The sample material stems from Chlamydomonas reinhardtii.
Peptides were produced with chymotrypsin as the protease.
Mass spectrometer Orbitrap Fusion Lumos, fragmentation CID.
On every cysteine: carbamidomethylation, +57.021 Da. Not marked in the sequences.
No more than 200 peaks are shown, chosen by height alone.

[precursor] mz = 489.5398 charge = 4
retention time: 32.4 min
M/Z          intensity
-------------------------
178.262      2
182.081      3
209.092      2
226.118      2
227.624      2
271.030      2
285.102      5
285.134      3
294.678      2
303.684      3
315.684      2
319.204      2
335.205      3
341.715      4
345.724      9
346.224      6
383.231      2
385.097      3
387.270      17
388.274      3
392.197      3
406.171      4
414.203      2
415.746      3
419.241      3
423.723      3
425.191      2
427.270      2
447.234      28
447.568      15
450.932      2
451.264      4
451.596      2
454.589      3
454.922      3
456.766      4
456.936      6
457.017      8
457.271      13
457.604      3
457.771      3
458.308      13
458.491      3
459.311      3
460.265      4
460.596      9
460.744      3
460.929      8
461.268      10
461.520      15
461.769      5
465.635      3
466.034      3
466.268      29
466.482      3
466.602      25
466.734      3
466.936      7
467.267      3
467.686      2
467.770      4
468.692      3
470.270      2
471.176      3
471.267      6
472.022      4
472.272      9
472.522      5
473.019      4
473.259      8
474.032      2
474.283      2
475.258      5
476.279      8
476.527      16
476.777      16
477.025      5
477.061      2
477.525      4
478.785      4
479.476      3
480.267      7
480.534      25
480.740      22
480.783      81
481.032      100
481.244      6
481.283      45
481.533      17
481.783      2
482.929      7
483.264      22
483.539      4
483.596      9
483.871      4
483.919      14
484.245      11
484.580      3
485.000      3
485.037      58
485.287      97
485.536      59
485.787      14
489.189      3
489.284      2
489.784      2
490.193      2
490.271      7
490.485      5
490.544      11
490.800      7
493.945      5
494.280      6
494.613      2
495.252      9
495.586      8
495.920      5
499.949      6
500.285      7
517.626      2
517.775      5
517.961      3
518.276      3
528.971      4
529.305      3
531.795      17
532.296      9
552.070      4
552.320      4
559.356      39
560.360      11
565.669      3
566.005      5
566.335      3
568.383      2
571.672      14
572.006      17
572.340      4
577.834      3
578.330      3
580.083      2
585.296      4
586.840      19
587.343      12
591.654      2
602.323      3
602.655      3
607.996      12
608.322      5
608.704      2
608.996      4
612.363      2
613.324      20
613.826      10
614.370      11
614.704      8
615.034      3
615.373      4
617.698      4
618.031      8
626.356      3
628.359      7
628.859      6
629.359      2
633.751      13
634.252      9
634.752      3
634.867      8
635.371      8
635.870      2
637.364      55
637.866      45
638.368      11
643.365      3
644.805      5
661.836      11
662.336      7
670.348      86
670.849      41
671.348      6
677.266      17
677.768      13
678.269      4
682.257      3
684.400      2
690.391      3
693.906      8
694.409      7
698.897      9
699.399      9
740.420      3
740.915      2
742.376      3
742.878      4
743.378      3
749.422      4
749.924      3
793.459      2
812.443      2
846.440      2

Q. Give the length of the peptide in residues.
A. Number of residues: 17.

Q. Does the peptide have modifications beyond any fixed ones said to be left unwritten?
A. No reportable modification.

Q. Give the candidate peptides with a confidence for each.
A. NKKPTLTSREIQTAVRL
Probability correct: 99%
Could also be: -

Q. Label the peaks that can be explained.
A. 226.12 [b2-NH3], 335.21 [y6-H2O^2+], 341.72 [b6^2+], 383.23 [b7-H2O^2+], 387.27 [y3], 388.27 [y3 isotope], 451.26 [b4-NH3], 458.31 [y4], 459.31 [y4 isotope], 466.27 [b12^3+], 466.60 [b12^3+ isotope], 466.94 [b12^3+ 2nd isotope], 467.27 [b12^3+ 3rd isotope], 485.04 [prec-H2O^4+], 485.29 [prec-NH3^4+], 485.54 [prec-NH3^4+ isotope], 485.79 [prec-NH3^4+ 2nd isotope], 499.95 [b13^3+], 500.29 [b13^3+ isotope], 528.97 [y14^3+], 529.31 [y14^3+ isotope], 559.36 [y5], 560.36 [y5 isotope], 571.67 [y15^3+], 572.01 [y15^3+ isotope], 572.34 [y15^3+ 2nd isotope], 577.83 [y10-H2O^2+], 578.33 [b10^2+], 586.84 [y10^2+], 587.34 [y10^2+ isotope], 614.37 [y16^3+], 614.70 [y16^3+ isotope], 615.03 [y16^3+ 2nd isotope], 615.37 [y16^3+ 3rd isotope], 626.36 [b11-NH3^2+], 628.36 [y11-H2O^2+], 628.86 [y11-H2O^2+ isotope], 629.36 [y11-H2O^2+ 2nd isotope], 634.87 [b11^2+], 635.37 [b11^2+ isotope], 635.87 [b11^2+ 2nd isotope], 637.36 [y11^2+], 637.87 [y11^2+ isotope], 638.37 [y11^2+ 2nd isotope], 690.39 [b12-NH3^2+], 693.91 [y12^2+], 694.41 [y12^2+ isotope], 698.90 [b12^2+], 699.40 [b12^2+ isotope], 740.42 [b13-H2O^2+], 740.92 [b13-H2O^2+ isotope], 749.42 [b13^2+], 749.92 [b13^2+ isotope]